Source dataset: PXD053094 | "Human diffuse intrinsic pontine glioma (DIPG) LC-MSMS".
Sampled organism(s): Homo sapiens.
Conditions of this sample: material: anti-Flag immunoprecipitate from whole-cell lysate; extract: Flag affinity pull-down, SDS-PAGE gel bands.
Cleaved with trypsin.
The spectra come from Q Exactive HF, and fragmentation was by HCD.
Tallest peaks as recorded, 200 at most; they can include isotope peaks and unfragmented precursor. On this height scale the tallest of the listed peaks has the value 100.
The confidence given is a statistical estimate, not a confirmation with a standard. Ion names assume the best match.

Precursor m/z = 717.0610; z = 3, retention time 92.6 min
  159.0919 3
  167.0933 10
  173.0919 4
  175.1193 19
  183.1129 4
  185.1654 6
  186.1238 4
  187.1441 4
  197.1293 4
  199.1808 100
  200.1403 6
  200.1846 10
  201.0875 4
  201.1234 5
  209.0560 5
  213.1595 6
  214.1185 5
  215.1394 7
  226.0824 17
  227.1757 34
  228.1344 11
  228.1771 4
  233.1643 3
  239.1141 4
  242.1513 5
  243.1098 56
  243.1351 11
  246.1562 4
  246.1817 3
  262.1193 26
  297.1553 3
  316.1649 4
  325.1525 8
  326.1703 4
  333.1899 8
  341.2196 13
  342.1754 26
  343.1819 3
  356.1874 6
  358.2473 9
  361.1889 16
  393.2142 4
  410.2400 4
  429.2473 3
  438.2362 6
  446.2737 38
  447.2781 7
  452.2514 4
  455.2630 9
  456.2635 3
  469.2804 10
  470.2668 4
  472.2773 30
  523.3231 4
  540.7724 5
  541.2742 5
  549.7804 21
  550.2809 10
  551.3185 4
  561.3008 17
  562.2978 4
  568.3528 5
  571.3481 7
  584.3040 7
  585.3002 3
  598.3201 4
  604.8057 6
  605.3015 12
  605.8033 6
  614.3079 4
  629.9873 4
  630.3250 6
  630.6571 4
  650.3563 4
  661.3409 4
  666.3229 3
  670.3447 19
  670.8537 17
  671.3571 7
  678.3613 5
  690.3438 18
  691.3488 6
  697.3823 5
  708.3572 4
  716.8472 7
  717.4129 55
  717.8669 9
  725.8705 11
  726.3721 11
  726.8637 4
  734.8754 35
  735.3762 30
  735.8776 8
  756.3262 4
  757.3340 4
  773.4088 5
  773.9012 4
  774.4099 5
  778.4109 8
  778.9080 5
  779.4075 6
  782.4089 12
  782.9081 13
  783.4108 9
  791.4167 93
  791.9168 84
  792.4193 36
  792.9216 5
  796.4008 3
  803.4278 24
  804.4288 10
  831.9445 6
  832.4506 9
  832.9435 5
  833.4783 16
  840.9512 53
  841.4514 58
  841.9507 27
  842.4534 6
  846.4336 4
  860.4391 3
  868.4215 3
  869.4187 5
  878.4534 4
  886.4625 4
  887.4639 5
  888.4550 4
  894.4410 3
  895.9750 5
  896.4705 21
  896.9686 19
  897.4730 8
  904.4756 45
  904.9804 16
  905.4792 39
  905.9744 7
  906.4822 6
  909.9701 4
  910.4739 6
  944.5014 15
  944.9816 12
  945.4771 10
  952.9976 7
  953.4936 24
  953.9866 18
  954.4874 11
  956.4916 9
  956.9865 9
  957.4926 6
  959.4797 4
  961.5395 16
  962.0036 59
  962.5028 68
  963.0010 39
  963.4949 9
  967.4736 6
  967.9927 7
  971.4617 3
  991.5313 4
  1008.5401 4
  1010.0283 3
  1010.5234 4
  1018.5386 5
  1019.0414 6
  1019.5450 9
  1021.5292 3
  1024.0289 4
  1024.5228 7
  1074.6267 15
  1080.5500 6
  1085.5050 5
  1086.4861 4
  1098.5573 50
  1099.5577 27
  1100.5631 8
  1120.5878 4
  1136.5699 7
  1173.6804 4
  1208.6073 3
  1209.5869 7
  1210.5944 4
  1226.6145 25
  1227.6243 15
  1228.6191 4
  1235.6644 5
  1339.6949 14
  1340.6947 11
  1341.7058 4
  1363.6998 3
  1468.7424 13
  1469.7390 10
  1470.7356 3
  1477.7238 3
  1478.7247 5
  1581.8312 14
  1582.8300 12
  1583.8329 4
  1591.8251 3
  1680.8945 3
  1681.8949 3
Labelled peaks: 175.1193 = y1, 246.1562 = y2, 333.1899 = y3, 446.2737 = y4, 561.3008 = y5, 690.3438 = y6, 803.4278 = y7, 904.4756 = y8, 1098.5573 = y9, 549.7804 = y9++, 1226.6145 = y10, 1339.6949 = y11, 1468.7424 = y12, 734.8754 = y12++, 1581.8312 = y13, 791.4167 = y13++, 1680.8945 = y14, 840.9512 = y14++, 962.0036 = y16++, 1018.5386 = y17++, 227.1757 = b2, 341.2196 = b3, 469.2804 = b4, 568.3528 = b5, 316.1649 = y3-NH3, 429.2473 = y4-NH3, 393.2142 = y7-H2O++, 886.4625 = y8-H2O, 1080.5500 = y9-H2O, 540.7724 = y9-H2O++, 1208.6073 = y10-H2O, 1209.5869 = y10-NH3, 604.8057 = y10-H2O++, 605.3015 = y10-NH3++, 725.8705 = y12-H2O++, 782.4089 = y13-H2O++, 782.9081 = y13-NH3++, 831.9445 = y14-H2O++, 895.9750 = y15-H2O++, 896.4705 = y15-NH3++, 952.9976 = y16-H2O++, 953.4936 = y16-NH3++, 1010.0283 = y17-NH3++, 452.2514 = b4-NH3, 551.3185 = b5-NH3, 199.1808 = a2, 183.1129 = internal LS-H2O, 185.1654 = internal VL-CO, 187.1441 = internal TL-CO, 197.1293 = internal TL-H2O, 200.1403 = internal IN-CO, 201.1234 = internal LS, 213.1595 = internal VL, 215.1394 = internal TL, 228.1344 = internal IN, 242.1513 = internal LQ, 243.1098 = internal NQ, 243.1351 = internal LE, 342.1754 = internal NQV, 455.2630 = internal INQV, 200.1846 = a2 isotope, 228.1771 = b2 isotope, 343.1819 = internal NQV isotope, 447.2781 = y4 isotope, 456.2635 = internal INQV isotope, 541.2742 = y9-H2O++ isotope, 550.2809 = y9++ isotope, 605.8033 = y10-NH3++ isotope, 691.3488 = y6 isotope, 726.3721 = y12-H2O++ isotope, 735.3762 = y12++ isotope, 735.8776 = y12++ 2nd isotope, 783.4108 = y13-NH3++ isotope, 791.9168 = y13++ isotope, 792.4193 = y13++ 2nd isotope, 792.9216 = y13++ 3rd isotope, 804.4288 = y7 isotope, 832.4506 = y14-H2O++ isotope, 841.4514 = y14++ isotope, 841.9507 = y14++ 2nd isotope, 842.4534 = y14++ 3rd isotope, 896.9686 = y15-NH3++ isotope, 897.4730 = y15-NH3++ 2nd isotope, 905.4792 = y8 isotope, 906.4822 = y8 2nd isotope, 962.5028 = y16++ isotope, 963.0010 = y16++ 2nd isotope, 963.4949 = y16++ 3rd isotope, 1010.5234 = y17-NH3++ isotope, 1019.0414 = y17++ isotope, 1019.5450 = y17++ 2nd isotope, 1099.5577 = y9 isotope, 1100.5631 = y9 2nd isotope, 1210.5944 = y10-NH3 isotope, 1227.6243 = y10 isotope, 1228.6191 = y10 2nd isotope, 1340.6947 = y11 isotope, 1341.7058 = y11 2nd isotope, 1469.7390 = y12 isotope, 1470.7356 = y12 2nd isotope, 1582.8300 = y13 isotope, 1583.8329 = y13 2nd isotope, 1681.8949 = y14 isotope
Proposed peptide: LINQVLELQH(+57.02)TLEDLSAR, 90%
Elemental formula: C93H157N27O31 | Monoisotopic mass: 2148.1539 Da | Explained intensity: 71% | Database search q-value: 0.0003